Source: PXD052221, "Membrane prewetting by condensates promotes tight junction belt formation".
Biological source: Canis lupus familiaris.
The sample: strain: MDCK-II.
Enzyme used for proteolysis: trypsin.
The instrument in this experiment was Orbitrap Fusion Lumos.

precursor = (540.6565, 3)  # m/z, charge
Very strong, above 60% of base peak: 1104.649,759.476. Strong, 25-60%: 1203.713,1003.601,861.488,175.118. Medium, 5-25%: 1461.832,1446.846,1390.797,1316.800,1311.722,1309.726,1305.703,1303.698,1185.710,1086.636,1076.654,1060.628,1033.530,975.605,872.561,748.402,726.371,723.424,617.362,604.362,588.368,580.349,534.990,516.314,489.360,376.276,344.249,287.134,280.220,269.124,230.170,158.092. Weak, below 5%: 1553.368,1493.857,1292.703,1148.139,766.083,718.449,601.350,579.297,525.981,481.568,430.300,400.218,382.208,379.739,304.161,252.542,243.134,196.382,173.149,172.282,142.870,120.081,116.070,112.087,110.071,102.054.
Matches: {"(+229.16)-K(+229.16)GDIMTVLER": "99%"}
Modifications: a TMT 6/10/11-plex tag on the N-terminus and a TMT 6/10/11-plex tag on K1
Monoisotopic mass: 1618.9482 Da
Precursor error: -0.3 ppm
Matched intensity: 66%
Backbone bonds with an ion: 8 of 9
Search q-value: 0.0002
Protein match: Breast cancer anti-estrogen resistance protein 1 (BCAR1, A0A8P0P7Q9)
Species: Canis lupus
Measured neutral mass: 1618.948 Da
Peak assignments: y1 175.12, y2 304.16, y4 516.31, y5 617.36, y6 748.40, y7 861.49, y9 1033.53, b3 759.48, b4 872.56, b5 1003.60, b6 1104.65, b7 1203.71, b8 1316.80, b9²⁺ 723.42, y1-NH3 158.09, y2-NH3 287.13, y3-NH3 400.22, b6-H2O 1086.64, b7-H2O 1185.71, a5 975.61, a6 1076.65, internal LE 243.13, E immonium 102.05, R-NH3 immonium 112.09, tag ion 230.17